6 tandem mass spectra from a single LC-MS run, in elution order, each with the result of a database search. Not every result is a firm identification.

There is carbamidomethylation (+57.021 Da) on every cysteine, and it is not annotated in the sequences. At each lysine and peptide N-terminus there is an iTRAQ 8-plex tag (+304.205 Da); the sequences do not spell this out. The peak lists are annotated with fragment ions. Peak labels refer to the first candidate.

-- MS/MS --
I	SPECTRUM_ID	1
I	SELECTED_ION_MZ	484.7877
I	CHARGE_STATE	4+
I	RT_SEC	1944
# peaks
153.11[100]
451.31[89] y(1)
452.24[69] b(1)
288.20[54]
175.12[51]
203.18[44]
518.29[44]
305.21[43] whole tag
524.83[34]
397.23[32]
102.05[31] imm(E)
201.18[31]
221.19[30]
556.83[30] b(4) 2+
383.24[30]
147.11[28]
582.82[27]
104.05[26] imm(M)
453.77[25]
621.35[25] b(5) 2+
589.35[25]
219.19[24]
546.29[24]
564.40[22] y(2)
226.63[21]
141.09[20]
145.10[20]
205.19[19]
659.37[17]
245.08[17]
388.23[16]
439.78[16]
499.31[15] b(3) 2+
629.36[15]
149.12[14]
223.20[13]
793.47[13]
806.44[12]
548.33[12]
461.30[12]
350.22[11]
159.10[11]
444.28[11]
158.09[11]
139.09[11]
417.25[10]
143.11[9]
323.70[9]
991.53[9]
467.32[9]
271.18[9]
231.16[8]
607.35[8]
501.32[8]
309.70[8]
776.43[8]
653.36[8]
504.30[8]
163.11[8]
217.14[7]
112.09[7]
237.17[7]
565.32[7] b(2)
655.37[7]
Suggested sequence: M[Oxidation]IKDEMIK (strong)
Precursor mass error: -4.3 ppm; Precursor neutral mass: 1935.122 Da; Stretches of unproven order: none

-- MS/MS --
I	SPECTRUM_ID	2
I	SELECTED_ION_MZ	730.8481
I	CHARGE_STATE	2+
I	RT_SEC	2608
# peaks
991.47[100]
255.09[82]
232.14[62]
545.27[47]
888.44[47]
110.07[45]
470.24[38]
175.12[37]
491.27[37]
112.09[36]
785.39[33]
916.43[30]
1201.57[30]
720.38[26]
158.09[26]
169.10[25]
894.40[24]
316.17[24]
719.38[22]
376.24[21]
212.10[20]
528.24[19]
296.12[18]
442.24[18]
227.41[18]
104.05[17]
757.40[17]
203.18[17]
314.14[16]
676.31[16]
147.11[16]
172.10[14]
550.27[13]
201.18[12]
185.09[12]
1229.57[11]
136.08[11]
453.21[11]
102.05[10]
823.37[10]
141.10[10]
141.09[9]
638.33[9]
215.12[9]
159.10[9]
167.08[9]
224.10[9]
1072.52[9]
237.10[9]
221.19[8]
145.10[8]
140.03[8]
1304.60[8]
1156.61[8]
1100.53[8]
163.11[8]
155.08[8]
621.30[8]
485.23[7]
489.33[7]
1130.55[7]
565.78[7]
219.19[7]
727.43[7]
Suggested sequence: unknown
Precursor neutral mass: 1459.682 Da

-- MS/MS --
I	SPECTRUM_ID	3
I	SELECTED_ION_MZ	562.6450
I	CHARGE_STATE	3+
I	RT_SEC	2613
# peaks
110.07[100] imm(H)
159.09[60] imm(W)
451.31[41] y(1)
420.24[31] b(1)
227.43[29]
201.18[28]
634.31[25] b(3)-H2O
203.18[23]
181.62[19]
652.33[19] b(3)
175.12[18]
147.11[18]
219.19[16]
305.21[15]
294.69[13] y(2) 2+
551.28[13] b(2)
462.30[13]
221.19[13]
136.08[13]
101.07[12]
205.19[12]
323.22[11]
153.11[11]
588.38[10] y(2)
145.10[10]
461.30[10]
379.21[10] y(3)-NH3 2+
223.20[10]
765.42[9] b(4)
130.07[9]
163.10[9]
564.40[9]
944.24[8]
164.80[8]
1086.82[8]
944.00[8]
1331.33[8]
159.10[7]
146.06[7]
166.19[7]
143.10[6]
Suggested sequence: DMTIFWHK (strong)
Precursor mass error: -5.3 ppm; Precursor neutral mass: 1684.913 Da; Stretches of unproven order: F5-W6

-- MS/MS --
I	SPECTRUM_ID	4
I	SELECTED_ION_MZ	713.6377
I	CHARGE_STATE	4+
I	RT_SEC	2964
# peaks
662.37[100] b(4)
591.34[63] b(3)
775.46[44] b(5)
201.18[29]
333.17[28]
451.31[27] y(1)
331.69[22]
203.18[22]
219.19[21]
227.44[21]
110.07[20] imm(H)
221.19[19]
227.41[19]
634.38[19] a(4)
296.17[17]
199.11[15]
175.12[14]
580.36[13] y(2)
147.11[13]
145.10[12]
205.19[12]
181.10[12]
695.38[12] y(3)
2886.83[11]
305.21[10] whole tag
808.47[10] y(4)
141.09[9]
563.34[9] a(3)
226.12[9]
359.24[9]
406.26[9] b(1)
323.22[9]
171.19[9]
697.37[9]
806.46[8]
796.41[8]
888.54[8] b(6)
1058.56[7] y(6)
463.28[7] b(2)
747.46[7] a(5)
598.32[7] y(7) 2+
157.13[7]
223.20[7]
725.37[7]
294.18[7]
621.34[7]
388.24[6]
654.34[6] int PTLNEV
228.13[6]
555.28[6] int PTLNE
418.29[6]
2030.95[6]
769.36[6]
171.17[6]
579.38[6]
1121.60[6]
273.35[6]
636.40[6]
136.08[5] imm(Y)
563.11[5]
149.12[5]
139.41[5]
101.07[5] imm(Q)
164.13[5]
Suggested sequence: TGQAILPTLNEVDHSYLDEK (very strong)
Precursor mass error: -0.3 ppm; Precursor neutral mass: 2850.522 Da; Stretches of unproven order: P7-D13, S15-Y16

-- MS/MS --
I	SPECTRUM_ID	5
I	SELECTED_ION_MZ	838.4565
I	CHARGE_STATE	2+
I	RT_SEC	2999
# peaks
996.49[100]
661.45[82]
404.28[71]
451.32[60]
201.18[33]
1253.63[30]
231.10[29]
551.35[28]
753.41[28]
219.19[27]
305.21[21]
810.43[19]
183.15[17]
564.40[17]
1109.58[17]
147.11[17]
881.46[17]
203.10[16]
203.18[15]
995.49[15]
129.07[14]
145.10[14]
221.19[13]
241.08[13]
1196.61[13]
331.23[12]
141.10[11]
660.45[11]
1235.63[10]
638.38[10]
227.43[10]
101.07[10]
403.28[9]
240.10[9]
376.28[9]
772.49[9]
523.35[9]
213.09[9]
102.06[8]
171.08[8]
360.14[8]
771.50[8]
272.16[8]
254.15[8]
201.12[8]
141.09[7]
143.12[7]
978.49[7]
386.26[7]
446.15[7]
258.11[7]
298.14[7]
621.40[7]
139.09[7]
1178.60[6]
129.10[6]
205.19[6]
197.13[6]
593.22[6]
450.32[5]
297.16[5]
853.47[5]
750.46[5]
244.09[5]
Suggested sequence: no peptide assigned
Precursor neutral mass: 1674.898 Da

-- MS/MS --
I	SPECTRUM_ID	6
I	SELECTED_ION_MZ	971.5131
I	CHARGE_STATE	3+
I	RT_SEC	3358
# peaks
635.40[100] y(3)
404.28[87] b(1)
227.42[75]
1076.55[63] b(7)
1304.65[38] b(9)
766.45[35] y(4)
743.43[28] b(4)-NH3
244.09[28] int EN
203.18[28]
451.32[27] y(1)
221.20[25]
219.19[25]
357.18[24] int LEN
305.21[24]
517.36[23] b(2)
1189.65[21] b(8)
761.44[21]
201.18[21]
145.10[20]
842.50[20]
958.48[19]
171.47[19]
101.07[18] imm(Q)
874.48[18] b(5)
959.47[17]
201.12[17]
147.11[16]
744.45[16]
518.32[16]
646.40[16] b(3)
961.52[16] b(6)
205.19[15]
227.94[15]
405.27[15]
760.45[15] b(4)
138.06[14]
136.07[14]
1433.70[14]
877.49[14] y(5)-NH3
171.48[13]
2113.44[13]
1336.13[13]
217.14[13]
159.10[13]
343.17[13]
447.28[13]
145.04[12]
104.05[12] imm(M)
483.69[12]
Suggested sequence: VLENNSDLDQMLQDVQMPSK (strong)
Precursor mass error: +10.1 ppm; Precursor neutral mass: 2911.517 Da; Stretches of unproven order: Q10-Q16, P18-S19

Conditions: The specimen is from Capra hircus. Sample details: strain: Anhui white goat; material: ovary; itraq mix: prepubertal and pubertal ovaries. Proteolysis: trypsin. Acquisition instrument: Q Exactive HF.